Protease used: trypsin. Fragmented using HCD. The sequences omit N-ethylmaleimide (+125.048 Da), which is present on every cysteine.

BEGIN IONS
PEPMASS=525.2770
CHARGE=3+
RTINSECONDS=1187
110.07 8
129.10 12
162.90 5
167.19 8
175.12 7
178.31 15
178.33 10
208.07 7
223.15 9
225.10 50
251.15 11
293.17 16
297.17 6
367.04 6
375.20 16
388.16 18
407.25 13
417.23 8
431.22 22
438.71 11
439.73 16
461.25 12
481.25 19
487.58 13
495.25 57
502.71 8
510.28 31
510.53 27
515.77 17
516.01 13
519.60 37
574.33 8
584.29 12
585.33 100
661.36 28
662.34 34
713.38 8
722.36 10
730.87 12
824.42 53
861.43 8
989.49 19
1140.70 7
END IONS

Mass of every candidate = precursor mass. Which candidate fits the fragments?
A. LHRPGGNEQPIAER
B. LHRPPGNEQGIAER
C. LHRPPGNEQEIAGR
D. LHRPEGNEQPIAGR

Final answer: A, LHRPGGNEQPIAER.

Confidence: 99%
Ions assigned: 175.12 = y1, 375.20 = y3, 585.33 = y5, 293.17 = y5^2, 713.38 = y6, 584.29 = y11^2, 662.34 = y12^2, 730.87 = y13^2, 487.58 = y13^3, 251.15 = b2, 407.25 = b3, 861.43 = b8, 431.22 = b8^2, 989.49 = b9, 495.25 = b9^2, 824.42 = y7-H2O, 722.36 = y13-NH3^2, 223.15 = a2, 519.60 = prec-NH3^3, 110.07 = imm. H